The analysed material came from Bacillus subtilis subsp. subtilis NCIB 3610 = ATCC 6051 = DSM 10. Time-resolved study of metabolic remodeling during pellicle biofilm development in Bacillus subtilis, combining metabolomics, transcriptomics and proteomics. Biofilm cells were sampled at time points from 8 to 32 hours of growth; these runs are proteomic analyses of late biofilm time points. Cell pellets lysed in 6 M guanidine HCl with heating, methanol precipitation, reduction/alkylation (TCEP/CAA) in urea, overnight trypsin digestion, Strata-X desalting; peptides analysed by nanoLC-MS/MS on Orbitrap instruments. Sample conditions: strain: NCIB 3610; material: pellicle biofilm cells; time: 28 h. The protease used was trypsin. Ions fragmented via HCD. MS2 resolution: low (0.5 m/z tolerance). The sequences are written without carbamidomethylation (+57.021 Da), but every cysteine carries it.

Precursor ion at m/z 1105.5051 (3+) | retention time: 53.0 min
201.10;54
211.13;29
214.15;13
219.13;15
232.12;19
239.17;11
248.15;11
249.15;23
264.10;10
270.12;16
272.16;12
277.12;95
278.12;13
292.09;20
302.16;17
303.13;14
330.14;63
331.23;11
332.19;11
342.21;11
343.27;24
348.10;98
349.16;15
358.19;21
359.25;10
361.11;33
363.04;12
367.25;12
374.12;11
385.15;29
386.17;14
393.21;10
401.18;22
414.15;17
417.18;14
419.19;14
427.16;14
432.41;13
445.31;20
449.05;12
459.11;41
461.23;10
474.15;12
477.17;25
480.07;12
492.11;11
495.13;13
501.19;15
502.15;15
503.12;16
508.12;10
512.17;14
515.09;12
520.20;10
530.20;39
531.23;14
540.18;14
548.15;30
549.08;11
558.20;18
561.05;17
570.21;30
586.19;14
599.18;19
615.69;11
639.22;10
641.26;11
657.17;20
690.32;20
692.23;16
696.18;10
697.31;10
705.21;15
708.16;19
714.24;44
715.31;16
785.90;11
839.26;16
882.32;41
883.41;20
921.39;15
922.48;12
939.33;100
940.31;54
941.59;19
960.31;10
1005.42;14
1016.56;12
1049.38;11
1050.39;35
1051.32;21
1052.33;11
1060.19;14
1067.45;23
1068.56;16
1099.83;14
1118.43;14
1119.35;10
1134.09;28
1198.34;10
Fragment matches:
248.15: y2 +TK
385.15: y3 +H
570.21: y5 +GQ
657.17: y6 +S
714.24: y7 +G
882.32: y9 +PA
939.33: y10 +G
1067.45: y11 +Q
1016.56: y19++
1060.19: y20++ +S
201.10: b2 +EA
348.10: b3 +F
477.17: b4 +E
548.15: b5 +A
708.16: b6 +C
839.26: b7 +M
1049.38: b9 +PI
639.22: y6-H2O
921.39: y10-H2O
1050.39: y11-NH3
330.14: b3-H2O
459.11: b4-H2O
530.20: b5-H2O
520.20: a5
531.23: b5-H2O isotope
549.08: b5 isotope
715.31: y7 isotope
883.41: y9 isotope
940.31: y10 isotope
1051.32: y11-NH3 isotope
1068.56: y11 isotope
Best candidate: EAFEACMPIFSLM[Oxidation]GENIQYQGPAGSGQHTK - 98%
Monoisotopic mass: 3313.4842 Da
Cleavages seen: 17 of 29
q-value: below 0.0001
Species: Bacillus subtilis
Precursor neutral mass: 3313.493 Da
Order taken from the database: E1-A2, P8-I9, L12-Y19, P22-A23, G26-Q27, T29-K30